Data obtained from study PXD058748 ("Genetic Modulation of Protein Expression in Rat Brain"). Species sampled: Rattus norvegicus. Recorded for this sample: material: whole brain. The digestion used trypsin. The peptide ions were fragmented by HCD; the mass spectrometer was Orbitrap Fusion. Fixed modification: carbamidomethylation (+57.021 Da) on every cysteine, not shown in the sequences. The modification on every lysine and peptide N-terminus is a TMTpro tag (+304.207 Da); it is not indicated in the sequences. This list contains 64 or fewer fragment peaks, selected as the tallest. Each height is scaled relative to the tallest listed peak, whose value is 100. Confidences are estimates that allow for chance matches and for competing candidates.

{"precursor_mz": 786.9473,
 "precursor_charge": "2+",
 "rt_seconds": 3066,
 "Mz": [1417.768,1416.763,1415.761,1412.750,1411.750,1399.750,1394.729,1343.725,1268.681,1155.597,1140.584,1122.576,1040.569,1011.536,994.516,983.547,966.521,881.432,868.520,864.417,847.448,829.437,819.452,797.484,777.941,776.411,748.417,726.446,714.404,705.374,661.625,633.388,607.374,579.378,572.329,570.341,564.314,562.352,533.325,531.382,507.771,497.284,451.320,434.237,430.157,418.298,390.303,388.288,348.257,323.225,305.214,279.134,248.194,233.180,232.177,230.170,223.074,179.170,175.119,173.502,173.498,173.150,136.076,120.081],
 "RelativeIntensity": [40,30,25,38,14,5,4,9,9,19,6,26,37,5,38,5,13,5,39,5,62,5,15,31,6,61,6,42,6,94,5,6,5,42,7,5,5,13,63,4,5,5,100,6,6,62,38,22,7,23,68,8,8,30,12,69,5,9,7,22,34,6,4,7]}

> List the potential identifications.
LDGDAAFQK (very strong, 99%)

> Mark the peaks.
451.320 y1 +K; 579.378 y2 +Q; 726.446 y3 +F; 797.484 y4 +A; 868.520 y5 +A; 983.547 y6 +D; 1040.569 y7 +G; 1155.597 y8 +D; 418.298 b1 +L; 533.325 b2 +D; 705.374 b4 +GD; 776.411 b5 +A; 847.448 b6 +A; 994.516 b7 +F; 1122.576 b8 +Q; 966.521 y6-NH3; 829.437 b6-H2O; 390.303 a1; 562.352 a3; 748.417 a5; 819.452 a6; 777.941 prec-H2O++; 120.081 imm. F; 305.214 tag ion